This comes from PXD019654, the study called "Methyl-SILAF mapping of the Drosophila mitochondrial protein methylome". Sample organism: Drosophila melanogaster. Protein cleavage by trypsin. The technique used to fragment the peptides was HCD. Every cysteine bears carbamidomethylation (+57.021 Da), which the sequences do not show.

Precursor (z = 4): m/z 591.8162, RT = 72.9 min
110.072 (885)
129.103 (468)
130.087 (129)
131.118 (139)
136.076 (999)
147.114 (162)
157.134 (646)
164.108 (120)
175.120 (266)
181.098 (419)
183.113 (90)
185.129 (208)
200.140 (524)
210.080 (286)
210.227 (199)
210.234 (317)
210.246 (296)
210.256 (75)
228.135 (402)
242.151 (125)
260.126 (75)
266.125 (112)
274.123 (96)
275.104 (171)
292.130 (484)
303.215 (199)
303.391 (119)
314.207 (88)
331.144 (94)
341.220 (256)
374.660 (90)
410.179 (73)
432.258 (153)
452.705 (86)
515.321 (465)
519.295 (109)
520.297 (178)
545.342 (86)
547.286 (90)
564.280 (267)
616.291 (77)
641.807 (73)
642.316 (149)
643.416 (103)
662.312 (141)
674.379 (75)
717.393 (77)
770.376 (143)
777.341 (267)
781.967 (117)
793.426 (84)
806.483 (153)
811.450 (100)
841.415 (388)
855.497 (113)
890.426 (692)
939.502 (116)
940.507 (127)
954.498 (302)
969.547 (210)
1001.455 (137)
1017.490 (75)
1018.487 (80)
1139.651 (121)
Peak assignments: 147.11 (y1); 515.32 (y5); 643.42 (y6); 806.48 (y7); 969.55 (y8); 1139.65 (y10); 674.38 (y12++); 266.13 (b2); 410.18 (b4); 274.12 (b5++); 331.14 (b6++); 374.66 (b7++); 452.71 (b9++); 1017.49 (b10); 641.81 (b13++); 129.10 (y1-H2O); 130.09 (y1-NH3); 242.15 (int(AGI)); 110.07 (H immonium); 136.08 (Y immonium)
Best candidate: HQSGHNSGVIHAGIYYKPGTLK
Posterior probability: 99%
Modified residues: none
Calculated mass: 2363.2135 Da
Mass error: +9.4 ppm
Matched intensity: 33%
Bond coverage: 14 of 21
Taxon: Drosophila melanogaster
Looks chimeric with: YQLDDDASVR/2 at m/z 591.28, with 175.12 (y1); 292.13 (b2); 432.26 (y4); 547.29 (y5); 662.31 (y6); 777.34 (y7); 890.43 (y8); 1018.49 (y9)